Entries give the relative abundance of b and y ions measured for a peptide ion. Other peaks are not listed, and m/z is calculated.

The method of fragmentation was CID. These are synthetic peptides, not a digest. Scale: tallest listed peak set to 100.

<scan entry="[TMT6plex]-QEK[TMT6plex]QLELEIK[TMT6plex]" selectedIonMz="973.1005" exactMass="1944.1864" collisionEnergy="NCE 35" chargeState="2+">
<mass_to_charge>358.229 376.276 487.271 489.360 543.340 607.861 618.402 664.403 728.924 729.968 731.486 785.466 794.490 844.529 860.529 1085.672 1101.672 1214.714 1327.799 1456.841 1458.930 1569.925 1587.972</mass_to_charge>
<I>10 61 16 61 4 22 27 9 84 49 60 37 28 31 31 25 16 72 30 100 22 63 26</I>
<ann>"b_1+" "y_1+" "b_2+" "y_2+" "b_5++" "b_6++" "y_3+" "b_7++" "b_8++" "y_8++" "y_4+" "b_9++" "y_9++" "b_3+" "y_5+" "b_5+" "y_7+" "b_6+" "b_7+" "b_8+" "y_8+" "b_9+" "y_9+"</ann>
</scan>

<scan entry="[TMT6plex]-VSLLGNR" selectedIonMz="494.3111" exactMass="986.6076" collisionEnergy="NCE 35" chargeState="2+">
<mass_to_charge>175.119 230.137 289.162 329.239 330.195 346.183 416.271 459.267 529.355 572.352 642.439 659.383 699.460 813.503</mass_to_charge>
<I>23 51 1 48 7 9 24 14 66 13 99 100 45 53</I>
<ann>"y_1+" "y_4++" "y_2+" "b_1+" "y_6++" "y_3+" "b_2+" "y_4+" "b_3+" "y_5+" "b_4+" "y_6+" "b_5+" "b_6+"</ann>
</scan>

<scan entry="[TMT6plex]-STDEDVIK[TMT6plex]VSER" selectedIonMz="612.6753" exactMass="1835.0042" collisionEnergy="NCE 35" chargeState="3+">
<mass_to_charge>175.119 317.202 391.194 418.250 424.264 480.806 490.262 530.340 533.277 587.853 652.375 662.319 673.882 709.888 723.416 760.412 766.932 777.346 831.454 847.520 876.415 960.604 989.499</mass_to_charge>
<I>2 2 2 1 2 5 3 100 26 11 30 5 17 3 14 5 8 40 25 2 5 1 2</I>
<ann>"y_1+" "b_1+" "y_3+" "b_2+" "y_5++" "y_6++" "y_4+" "y_7++" "b_3+" "y_8++" "y_9++" "b_4+" "b_8++" "y_10++" "b_9++" "y_11++" "b_10++" "b_5+" "b_11++" "y_5+" "b_6+" "y_6+" "b_7+"</ann>
</scan>

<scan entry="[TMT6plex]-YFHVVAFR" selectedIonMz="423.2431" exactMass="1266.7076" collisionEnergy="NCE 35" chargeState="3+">
<mass_to_charge>175.119 296.184 322.187 339.184 364.714 388.718 393.224 438.252 473.771 492.293 540.302 591.361 677.361</mass_to_charge>
<I>2 3 3 100 3 27 27 4 3 80 31 28 29</I>
<ann>"y_1+" "y_5++" "y_2+" "b_3++" "y_6++" "b_4++" "y_3+" "b_5++" "b_6++" "y_4+" "b_2+" "y_5+" "b_3+"</ann>
</scan>

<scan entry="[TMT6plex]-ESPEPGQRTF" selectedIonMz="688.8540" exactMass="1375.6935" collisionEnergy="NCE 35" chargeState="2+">
<mass_to_charge>267.134 353.188 359.213 417.709 423.235 446.245 466.235 509.751 543.298 551.294 555.791 606.315 608.315 672.340 705.368 826.414 931.463 954.473 1018.495</mass_to_charge>
<I>4 1 2 1 10 40 1 2 7 2 21 22 3 100 57 3 36 4 2</I>
<ann>"y_2+" "y_6++" "b_1+" "y_7++" "y_3+" "b_2+" "y_8++" "y_9++" "b_3+" "y_4+" "b_8++" "b_9++" "y_5+" "b_4+" "y_6+" "b_6+" "y_8+" "b_7+" "y_9+"</ann>
</scan>

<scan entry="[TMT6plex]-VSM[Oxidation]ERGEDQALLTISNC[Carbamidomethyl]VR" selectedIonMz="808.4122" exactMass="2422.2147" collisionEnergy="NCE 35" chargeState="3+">
<mass_to_charge>575.274 635.293 674.822 731.364 748.377 787.906 849.425 866.444 962.509 1075.593 1274.688</mass_to_charge>
<I>13 2 1 1 1 100 3 1 2 1 8</I>
<ann>"b_8++" "y_5+" "b_10++" "b_11++" "y_6+" "b_12++" "y_7+" "y_15++" "y_8+" "y_9+" "y_11+"</ann>
</scan>

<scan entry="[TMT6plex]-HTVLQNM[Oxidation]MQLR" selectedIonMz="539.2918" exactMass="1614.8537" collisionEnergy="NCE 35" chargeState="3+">
<mass_to_charge>175.119 184.118 234.642 284.176 288.203 340.718 347.672 367.229 404.748 416.262 461.769 468.277 525.265 547.302 567.345 574.799 600.807 625.323 664.836 680.429 694.337 721.378 808.380 922.531 936.439 1049.523</mass_to_charge>
<I>8 1 3 21 10 40 4 8 100 15 50 24 67 7 74 1 4 3 12 37 18 24 45 6 11 3</I>
<ann>"y_1+" "b_1++" "b_2++" "b_3++" "y_2+" "b_4++" "y_5++" "b_1+" "b_5++" "y_3+" "b_6++" "b_2+" "y_8++" "y_4+" "b_3+" "y_9++" "b_8++" "y_10++" "b_9++" "b_4+" "y_5+" "b_10++" "y_6+" "b_6+" "y_7+" "y_8+"</ann>
</scan>

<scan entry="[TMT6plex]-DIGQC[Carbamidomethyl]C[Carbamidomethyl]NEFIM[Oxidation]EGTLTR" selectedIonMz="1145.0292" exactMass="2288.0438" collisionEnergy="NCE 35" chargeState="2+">
<mass_to_charge>345.197 389.251 458.281 490.298 515.303 547.320 643.361 676.362 743.837 803.392 823.398 936.482 963.423 972.934 1077.465 1083.550 1206.508 1212.593 1326.636 1353.577 1466.661 1486.667 1613.696 1646.697 1742.739 1774.756 1799.760 1831.777 1900.808 1944.861</mass_to_charge>
<I>48 3 38 7 14 100 52 31 3 24 31 21 21 7 45 62 97 14 24 72 100 17 17 21 34 3 3 34 7 31</I>
<ann>"b_1+" "y_3+" "b_2+" "y_4+" "b_3+" "y_5+" "b_4+" "y_6+" "y_12++" "b_5+" "y_7+" "y_8+" "b_6+" "y_16++" "b_7+" "y_9+" "b_8+" "y_10+" "y_11+" "b_9+" "b_10+" "y_12+" "b_11+" "y_13+" "b_12+" "y_14+" "b_13+" "y_15+" "b_14+" "y_16+"</ann>
</scan>

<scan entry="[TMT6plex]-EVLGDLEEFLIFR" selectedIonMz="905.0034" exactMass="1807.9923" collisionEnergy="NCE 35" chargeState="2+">
<mass_to_charge>322.187 359.213 435.271 458.281 548.355 571.365 628.387 695.424 725.901 743.414 824.466 856.498 953.509 985.540 1066.593 1114.583 1181.620 1238.642 1261.651 1351.726 1374.735 1450.794 1487.819 1634.888</mass_to_charge>
<I>3 35 4 33 4 27 9 33 1 100 26 17 8 22 94 37 10 47 15 40 16 29 12 7</I>
<ann>"y_2+" "b_1+" "y_3+" "b_2+" "y_4+" "b_3+" "b_4+" "y_5+" "y_12++" "b_5+" "y_6+" "b_6+" "y_7+" "b_7+" "y_8+" "b_8+" "y_9+" "y_10+" "b_9+" "y_11+" "b_10+" "y_12+" "b_11+" "b_12+"</ann>
</scan>